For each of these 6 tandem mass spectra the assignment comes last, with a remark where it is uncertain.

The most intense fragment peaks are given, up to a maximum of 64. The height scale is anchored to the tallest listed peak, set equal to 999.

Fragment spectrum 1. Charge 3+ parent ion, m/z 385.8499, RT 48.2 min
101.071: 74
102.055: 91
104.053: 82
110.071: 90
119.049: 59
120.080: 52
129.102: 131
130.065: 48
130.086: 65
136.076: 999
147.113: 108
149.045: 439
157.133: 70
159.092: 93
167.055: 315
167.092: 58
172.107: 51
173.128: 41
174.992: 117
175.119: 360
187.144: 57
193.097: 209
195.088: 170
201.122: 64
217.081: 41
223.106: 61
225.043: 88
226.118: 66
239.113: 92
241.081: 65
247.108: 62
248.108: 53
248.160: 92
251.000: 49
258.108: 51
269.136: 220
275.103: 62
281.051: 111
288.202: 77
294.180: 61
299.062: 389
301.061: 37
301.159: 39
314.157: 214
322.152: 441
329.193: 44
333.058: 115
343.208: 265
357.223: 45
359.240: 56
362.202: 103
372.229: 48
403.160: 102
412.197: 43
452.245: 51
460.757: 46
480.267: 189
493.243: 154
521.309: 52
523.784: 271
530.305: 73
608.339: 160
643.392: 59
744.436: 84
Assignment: EYQELMNTK
P(correct): 98%
Also possible: n/a
Assignments:
ion	m/z
y1	147.113
y2	248.160
y3	362.202
y4	493.243
y1-H2O	129.102
y1-NH3	130.086
b2-H2O	275.103
b3-H2O	403.160
a1	102.055
imm. Q	101.071
imm. M	104.053
imm. Y	136.076

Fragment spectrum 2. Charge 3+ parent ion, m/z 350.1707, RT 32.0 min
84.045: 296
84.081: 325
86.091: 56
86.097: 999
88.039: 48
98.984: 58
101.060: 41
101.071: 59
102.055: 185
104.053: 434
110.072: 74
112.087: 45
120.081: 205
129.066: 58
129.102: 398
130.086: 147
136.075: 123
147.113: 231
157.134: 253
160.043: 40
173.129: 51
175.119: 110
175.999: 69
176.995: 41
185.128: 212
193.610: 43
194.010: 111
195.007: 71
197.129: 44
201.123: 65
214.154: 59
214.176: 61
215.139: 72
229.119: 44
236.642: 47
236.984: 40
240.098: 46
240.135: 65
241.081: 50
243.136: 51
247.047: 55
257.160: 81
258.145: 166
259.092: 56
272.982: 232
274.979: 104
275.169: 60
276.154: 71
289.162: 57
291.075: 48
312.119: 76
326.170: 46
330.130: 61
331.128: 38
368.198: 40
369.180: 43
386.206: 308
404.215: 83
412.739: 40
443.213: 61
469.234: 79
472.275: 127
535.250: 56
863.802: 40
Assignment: ALEEAMEQK
P(correct): 99%
Also possible: n/a
Assignments:
ion	m/z
y1	147.113
y2	275.169
y3	404.215
y4	535.250
b2	185.128
b4	443.213
y1-H2O	129.102
y1-NH3	130.086
y2-H2O	257.160
y2-NH3	258.145
y3-H2O	386.206
a2	157.134
internal LE-CO	215.139
internal EE-H2O	241.081
internal LE	243.136
internal EE	259.092
internal EEA-H2O	312.119
internal EEA	330.130
imm. E-H2O	84.045
imm. K-NH3	84.081
imm. L/I	86.097
imm. Q	101.071
imm. E	102.055
imm. M	104.053

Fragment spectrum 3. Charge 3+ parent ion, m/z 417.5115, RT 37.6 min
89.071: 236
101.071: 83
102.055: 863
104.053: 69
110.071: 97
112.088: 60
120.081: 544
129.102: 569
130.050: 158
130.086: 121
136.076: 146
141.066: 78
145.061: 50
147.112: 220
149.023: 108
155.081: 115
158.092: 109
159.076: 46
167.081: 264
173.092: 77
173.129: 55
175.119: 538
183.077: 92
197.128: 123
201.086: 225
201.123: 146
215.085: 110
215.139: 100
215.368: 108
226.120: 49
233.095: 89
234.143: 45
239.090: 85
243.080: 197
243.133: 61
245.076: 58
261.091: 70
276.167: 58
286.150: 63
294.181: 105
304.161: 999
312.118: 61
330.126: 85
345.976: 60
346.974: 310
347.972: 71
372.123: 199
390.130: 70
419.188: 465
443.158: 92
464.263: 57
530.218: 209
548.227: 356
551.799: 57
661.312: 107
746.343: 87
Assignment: EMEAELEDER
P(correct): 99%
Also possible: n/a
Assignments:
ion	m/z
y1	175.119
y2	304.161
y3	419.188
y4	548.227
y5	661.312
b2	261.091
b3	390.130
y1-NH3	158.092
y2-H2O	286.150
y4-H2O	530.218
b2-H2O	243.080
b3-H2O	372.123
b4-H2O	443.158
a1	102.055
a2	233.095
internal EA-CO	173.092
internal EA-H2O	183.077
internal EA	201.086
internal EL-CO	215.139
internal EL	243.133
internal ED	245.076
imm. M	104.053
imm. R-NH3	112.088

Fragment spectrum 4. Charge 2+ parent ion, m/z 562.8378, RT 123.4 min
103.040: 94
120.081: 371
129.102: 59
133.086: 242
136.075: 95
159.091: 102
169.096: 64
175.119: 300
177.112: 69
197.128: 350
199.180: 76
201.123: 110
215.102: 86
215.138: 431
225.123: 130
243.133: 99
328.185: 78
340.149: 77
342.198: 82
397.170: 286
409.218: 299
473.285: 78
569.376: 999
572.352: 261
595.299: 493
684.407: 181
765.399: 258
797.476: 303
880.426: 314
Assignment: VDILDPALLR
P(correct): 90%
Also possible: n/a
Assignments:
ion	m/z
y1	175.119
y5	569.376
y6	684.407
b2	215.102
b3	328.185

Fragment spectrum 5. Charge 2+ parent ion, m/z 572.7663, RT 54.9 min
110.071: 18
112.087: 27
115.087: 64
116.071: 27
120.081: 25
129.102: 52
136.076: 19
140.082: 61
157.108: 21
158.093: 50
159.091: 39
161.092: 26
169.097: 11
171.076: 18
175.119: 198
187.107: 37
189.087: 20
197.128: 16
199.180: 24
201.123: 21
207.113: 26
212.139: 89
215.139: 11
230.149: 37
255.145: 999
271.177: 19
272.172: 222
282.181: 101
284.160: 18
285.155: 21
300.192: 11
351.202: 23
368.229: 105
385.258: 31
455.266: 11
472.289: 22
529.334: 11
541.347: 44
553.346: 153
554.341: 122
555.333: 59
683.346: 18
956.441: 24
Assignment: STSGEGFQFGK
P(correct): 55%
Also possible: n/a
Assignments:
ion	m/z
y3	351.202
y6	683.346
y9	956.441
b2	189.087
y1-H2O	129.102
y2-NH3	187.107
b2-H2O	171.076
a2	161.092
imm. F	120.081

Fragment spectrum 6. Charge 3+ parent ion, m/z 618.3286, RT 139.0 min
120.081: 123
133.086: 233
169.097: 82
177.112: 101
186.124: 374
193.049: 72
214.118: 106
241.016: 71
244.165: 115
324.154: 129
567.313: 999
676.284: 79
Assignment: NVFDEAILAALEPPEPK
P(correct): 75%
Also possible: n/a
Assignments:
ion	m/z
y2	244.165
y5	567.313
b2	214.118
b6	676.284
a2	186.124
internal EPP	324.154
imm. F	120.081

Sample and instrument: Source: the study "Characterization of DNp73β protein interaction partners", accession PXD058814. Sample origin: Homo sapiens. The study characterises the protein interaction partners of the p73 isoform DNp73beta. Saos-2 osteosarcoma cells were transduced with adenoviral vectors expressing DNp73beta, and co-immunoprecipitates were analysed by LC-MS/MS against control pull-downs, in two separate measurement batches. Enzyme used for proteolysis: trypsin. Which instrument and fragmentation? Q Exactive HF and HCD.